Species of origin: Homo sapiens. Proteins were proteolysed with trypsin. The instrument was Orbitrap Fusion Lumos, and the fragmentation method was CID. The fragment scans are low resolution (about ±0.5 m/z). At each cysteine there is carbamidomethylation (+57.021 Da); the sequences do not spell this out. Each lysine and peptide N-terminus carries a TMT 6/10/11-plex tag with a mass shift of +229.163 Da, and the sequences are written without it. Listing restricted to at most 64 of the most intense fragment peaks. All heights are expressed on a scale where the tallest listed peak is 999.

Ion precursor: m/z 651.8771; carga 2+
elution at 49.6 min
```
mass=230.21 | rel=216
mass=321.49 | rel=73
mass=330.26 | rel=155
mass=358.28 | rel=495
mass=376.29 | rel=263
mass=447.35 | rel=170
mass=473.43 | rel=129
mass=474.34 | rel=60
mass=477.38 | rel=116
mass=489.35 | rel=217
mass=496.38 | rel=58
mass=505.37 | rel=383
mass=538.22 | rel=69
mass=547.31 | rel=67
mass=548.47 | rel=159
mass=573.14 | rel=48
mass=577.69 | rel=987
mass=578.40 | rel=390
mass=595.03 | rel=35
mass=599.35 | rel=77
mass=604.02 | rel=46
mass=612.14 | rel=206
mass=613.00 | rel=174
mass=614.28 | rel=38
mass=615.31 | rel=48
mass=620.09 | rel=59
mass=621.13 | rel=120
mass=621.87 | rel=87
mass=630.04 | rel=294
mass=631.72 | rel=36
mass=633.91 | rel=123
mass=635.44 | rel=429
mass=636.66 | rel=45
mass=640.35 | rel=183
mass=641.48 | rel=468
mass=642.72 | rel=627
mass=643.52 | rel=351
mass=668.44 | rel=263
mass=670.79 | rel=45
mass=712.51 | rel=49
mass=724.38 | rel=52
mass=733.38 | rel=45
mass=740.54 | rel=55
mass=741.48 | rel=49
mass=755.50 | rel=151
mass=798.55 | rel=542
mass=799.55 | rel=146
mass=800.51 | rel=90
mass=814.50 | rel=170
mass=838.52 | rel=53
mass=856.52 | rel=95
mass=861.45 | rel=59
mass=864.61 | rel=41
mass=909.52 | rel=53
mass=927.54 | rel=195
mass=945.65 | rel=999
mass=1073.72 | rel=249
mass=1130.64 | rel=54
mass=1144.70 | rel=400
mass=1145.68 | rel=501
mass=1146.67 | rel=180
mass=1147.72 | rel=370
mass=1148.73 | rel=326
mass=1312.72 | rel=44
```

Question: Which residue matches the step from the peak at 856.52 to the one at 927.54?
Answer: For a gap of 71.02, the match is alanine (A), with residue mass 71.04.

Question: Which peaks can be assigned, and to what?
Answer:
376.29 → y1
447.35 → y2
548.47 → y3
635.44 → y4
798.55 → y5
945.65 → y6
473.43 → y6^2+
358.28 → b1
505.37 → b2
668.44 → b3
755.50 → b4
856.52 → b5
927.54 → b6
838.52 → b5-H2O
909.52 → b6-H2O
330.26 → a1
477.38 → a2
640.35 → a3
642.72 → precursor-H2O^2+
799.55 → y5 M+1

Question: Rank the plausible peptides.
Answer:
  QFYSTAK [0.99]

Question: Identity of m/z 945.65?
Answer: You are looking at y6 at m/z 945.65, which corresponds to the last 6 residues (FYSTAK), charge 1+.